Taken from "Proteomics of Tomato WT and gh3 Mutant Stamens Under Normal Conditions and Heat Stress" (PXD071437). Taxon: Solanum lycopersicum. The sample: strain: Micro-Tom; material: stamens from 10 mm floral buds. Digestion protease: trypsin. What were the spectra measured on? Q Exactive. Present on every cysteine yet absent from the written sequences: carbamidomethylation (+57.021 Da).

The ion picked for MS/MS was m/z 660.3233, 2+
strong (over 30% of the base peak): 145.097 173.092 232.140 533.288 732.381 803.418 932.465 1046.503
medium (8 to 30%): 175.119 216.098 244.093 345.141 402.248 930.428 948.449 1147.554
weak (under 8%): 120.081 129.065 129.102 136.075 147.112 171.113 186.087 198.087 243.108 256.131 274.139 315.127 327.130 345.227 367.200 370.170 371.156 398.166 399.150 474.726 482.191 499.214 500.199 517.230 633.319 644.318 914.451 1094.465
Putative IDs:
1. TATNEAAQMGIGR [almost certain, 99%]
Modifications: none; Molecular formula: C52H90N18O20S; Theoretical neutral mass: 1318.6299 Da; Error: +1.6 ppm; Matched intensity: 85%; Bonds covered: 10 of 12; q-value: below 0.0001; Neutral mass: 1318.632 Da
Fragment annotation: y1 175.119, y2 232.140, y3 345.227, y4 402.248, y5 533.288, y7 732.381, y8 803.418, y9 932.465, y10 1046.503, y11 1147.554, b2 173.092, b3 274.139, b5 517.230, y6-NH3 644.318, y9-H2O 914.451, b3-H2O 256.131, b4-H2O 370.170, b4-NH3 371.156, b5-H2O 499.214, b5-NH3 500.199, a2 145.097, int. GI 171.113, int. TN-H2O 198.087, int. TN 216.098, int. NE 244.093, int. TNE-H2O 327.130, int. TNE 345.141